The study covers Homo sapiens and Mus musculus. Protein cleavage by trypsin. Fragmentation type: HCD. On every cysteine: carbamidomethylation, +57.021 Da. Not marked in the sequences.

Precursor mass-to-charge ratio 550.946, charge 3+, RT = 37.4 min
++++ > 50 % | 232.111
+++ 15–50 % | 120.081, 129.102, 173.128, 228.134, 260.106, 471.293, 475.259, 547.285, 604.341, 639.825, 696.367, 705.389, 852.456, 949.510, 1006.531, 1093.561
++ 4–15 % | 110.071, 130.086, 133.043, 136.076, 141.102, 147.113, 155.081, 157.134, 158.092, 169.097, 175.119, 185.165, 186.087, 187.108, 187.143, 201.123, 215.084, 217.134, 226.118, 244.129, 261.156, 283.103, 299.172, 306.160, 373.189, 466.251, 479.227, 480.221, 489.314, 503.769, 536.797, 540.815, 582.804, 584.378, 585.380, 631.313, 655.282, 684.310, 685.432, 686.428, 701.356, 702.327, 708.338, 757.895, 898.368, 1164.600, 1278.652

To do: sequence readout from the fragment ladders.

At charge 3+, a precursor m/z of 550.946 gives a neutral mass of 1649.816 Da.

y ladder, starting at 19.018 for water plus a proton, read from the C-terminus:
y1 147.113: +128.095 = K
y? 489.314: +342.201 = a gap, left open
y? 604.341: +115.027 = D
y? 705.389: +101.048 = T
y? 852.456: +147.067 = F
y? 949.510: +97.054 = P
y? 1006.531: +57.021 = G
y? 1093.561: +87.030 = S
y? 1164.600: +71.039 = A
y? 1278.652: +114.052 = N
Last y -> MH+ (whole peptide): 372.17 = a gap consistent with W + W

b series, reading in from the N-terminus, initial value a proton (1.007):
b2 260.106: +259.099 = a gap that may be C(+57.02) + V, or M + Q (this step gives no order)
b3 373.189: +113.083 = L/I
b? 702.327: +329.138 = a gap, left open

Together the steps give {259.099}LNASGPFTD{342.201}K, with each open stretch written as its mass. Each L may be isoleucine.

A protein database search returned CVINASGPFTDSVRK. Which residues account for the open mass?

259.099 = C(cam)V (calculated 259.099)
342.201 = SVR (calculated 342.202)
Calculated mass 1649.820 Da; observed 1649.816 Da.

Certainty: confident
Annotated peaks:
- y1, 147.113
- y4, 489.314
- y5, 604.341
- y6, 705.389
- y7, 852.456
- y8, 949.510
- y8++, 475.259
- y9, 1006.531
- y9++, 503.769
- y10, 1093.561
- y10++, 547.285
- y11, 1164.600
- y11++, 582.804
- y12, 1278.652
- y12++, 639.825
- y13++, 696.367
- b2, 260.106
- b3, 373.189
- b7, 702.327
- y1-H2O, 129.102
- y1-NH3, 130.086
- y8-H2O++, 466.251
- y12-NH3++, 631.313
- b7-H2O, 684.310
- a1, 133.043
- a2, 232.111
- internal GP, 155.081
- internal NA-CO, 158.092
- internal SV-H2O, 169.097
- internal NA, 186.087
- internal SV, 187.108
- internal IN, 228.134
- internal INA, 299.172
- immonium F, 120.081